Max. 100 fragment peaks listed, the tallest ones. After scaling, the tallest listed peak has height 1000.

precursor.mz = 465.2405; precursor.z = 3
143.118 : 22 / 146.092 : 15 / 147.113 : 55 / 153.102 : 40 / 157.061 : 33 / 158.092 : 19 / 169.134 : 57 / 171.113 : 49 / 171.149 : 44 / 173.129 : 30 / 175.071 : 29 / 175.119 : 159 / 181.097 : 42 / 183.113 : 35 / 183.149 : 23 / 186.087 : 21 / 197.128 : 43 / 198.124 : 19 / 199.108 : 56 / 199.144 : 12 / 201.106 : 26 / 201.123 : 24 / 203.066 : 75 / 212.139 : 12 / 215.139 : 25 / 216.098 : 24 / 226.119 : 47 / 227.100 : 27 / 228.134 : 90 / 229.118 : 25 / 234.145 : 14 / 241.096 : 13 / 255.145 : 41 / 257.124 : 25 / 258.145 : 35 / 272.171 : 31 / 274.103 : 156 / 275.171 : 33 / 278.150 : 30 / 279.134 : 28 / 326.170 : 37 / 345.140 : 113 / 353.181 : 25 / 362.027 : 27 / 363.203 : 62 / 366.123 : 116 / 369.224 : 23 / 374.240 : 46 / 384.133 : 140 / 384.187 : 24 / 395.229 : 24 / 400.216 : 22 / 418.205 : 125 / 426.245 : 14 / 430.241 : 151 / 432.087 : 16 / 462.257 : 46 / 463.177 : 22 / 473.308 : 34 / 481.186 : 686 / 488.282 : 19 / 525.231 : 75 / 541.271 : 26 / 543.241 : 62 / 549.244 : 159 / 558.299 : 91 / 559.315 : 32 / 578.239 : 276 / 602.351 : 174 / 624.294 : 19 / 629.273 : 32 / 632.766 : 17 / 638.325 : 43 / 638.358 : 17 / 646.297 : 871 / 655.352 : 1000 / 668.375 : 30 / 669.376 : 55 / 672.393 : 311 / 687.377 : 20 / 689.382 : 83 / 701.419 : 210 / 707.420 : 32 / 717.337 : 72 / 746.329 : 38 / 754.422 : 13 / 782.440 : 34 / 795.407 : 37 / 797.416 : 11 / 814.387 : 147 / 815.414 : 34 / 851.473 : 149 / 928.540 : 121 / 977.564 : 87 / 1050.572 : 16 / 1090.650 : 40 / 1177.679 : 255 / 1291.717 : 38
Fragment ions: 158.09 (y1-NH3); 175.07 (a2); 175.12 (y1); 203.07 (b2); 255.15 (y2-NH3); 272.17 (y2); 274.10 (b3); 345.14 (b4); 384.19 (internal PQSA); 395.23 (internal PTPV); 430.24 (y4); 525.23 (b6-H2O); 541.27 (y5-NH3); 543.24 (b6); 558.30 (y5); 638.33 (y6-NH3); 655.35 (y6); 754.42 (y7); 851.47 (y8)
Best hit: SDAAPTPVPQSAPR (prob. 99%)
Calculated monoisotopic mass: 1392.6997 Da
Protein's organism: Mus musculus
Precursor neutral mass: 1392.700 Da
Order not shown by the fragments: S1-D2, P5-T6, S11-A12

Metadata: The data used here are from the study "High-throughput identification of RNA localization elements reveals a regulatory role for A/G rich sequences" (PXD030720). The biological source of the sample is Mus musculus. Conditions of this sample: material: RNA pull-down eluate from differentiated neuronal cell lysate; extract: desthiobiotinylated RNA affinity purification. The proteins underwent trypsin digestion. MS used: Q Exactive HF. Fragment m/z values are singly charged equivalents where a charge could be assigned, and as recorded otherwise.